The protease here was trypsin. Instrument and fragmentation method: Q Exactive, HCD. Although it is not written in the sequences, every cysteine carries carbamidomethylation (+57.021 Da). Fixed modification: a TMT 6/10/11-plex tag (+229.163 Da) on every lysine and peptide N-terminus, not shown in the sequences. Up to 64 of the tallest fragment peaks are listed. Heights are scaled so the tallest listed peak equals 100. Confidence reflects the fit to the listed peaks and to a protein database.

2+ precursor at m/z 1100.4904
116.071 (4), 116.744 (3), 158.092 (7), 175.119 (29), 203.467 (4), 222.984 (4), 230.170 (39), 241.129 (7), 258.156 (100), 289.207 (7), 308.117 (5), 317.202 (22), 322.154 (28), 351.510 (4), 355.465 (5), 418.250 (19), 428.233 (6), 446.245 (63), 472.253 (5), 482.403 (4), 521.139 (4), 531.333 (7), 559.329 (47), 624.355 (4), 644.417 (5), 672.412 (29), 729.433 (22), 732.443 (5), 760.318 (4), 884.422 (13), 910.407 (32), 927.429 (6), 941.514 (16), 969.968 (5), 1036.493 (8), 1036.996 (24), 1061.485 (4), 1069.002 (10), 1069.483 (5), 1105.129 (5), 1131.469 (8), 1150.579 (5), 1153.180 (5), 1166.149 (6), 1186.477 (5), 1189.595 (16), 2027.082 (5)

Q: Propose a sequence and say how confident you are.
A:
1. SELLGM[+15.9949]EPSGECEVDM[+15.9949]R (confident, 99%)

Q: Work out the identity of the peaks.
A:
mz,ion
258.156,y2-CH4SO
446.245,b2
559.329,b3
230.170,tag ion
672.412,b4
175.119,y1
322.154,y2
729.433,b5
317.202,b1
418.250,a2
1189.595,b9
941.514,b7-CH4SO
1131.469,y10-CH4SO
158.092,y1-NH3
289.207,a1
531.333,a3
428.233,b2-H2O
644.417,a4
472.253,y4-CH4SO

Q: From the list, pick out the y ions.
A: y1 and y2.

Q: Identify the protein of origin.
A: Vesicle transport protein USE1 (Use1, Q9CQ56), residues 134 to 150.